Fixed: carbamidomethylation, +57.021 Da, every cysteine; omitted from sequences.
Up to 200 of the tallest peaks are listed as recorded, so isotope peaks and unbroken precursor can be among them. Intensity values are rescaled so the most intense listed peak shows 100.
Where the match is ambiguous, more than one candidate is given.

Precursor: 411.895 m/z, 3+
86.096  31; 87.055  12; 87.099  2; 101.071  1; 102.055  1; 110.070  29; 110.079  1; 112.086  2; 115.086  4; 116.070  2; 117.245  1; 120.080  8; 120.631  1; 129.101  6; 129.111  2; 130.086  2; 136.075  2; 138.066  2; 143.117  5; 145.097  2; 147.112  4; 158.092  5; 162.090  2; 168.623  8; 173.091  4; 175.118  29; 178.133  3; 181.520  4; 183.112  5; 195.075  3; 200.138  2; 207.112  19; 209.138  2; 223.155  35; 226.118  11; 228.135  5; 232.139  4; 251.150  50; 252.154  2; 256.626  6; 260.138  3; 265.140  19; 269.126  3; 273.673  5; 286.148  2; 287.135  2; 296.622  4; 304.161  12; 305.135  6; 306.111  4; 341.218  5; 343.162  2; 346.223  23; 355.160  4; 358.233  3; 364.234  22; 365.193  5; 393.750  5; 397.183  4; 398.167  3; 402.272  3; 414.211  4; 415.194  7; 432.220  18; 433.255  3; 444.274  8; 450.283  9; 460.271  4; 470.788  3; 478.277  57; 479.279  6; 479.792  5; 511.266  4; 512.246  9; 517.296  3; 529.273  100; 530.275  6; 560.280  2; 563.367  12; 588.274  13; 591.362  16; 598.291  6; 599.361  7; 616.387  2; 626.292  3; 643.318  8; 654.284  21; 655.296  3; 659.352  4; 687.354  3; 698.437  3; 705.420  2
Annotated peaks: y4 (529.273), b4 (478.277), b2 (251.150), a2 (223.155), immonium L/I (86.096), immonium H (110.070), y1 (175.118), b3-H2O (346.223), b3 (364.234), y4++ (265.140), y3 (432.220), b5 (591.362), immonium N (87.055), y2 (304.161), a5 (563.367), int. PQ (226.118), y4-NH3 (512.246), a4 (450.283), y5 (643.318), y3-NH3 (415.194), y4 iso1 (530.275), b4 iso1 (479.279), y4-NH3++ (256.626), y1-NH3 (158.092), int. IN (228.135), int. LIN (341.218), y4-H2O (511.266), int. PQE (355.160), y3-H2O (414.211), b4-H2O (460.271), y5-NH3 (626.292), y2-NH3 (287.135), immonium R-NH3 (112.086), b2 iso1 (252.154), y2-H2O (286.148), int. IN-CO (200.138), immonium L/I iso1 (87.099), immonium E (102.055), immonium Q (101.071)
Putative peptide: HLININPQER (0.99)
Modifications: none
Matched intensity: 71%
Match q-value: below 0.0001
Protein's organism: Toxoplasma gondii
Order not shown by the fragments: H1-L2

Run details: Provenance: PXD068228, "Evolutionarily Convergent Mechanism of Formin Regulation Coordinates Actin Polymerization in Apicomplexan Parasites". Source organism: Toxoplasma gondii ME49. The sample: strain: ME49; extract: in-gel tryptic digest. Proteins were digested with trypsin. Instrument used: Orbitrap Eclipse.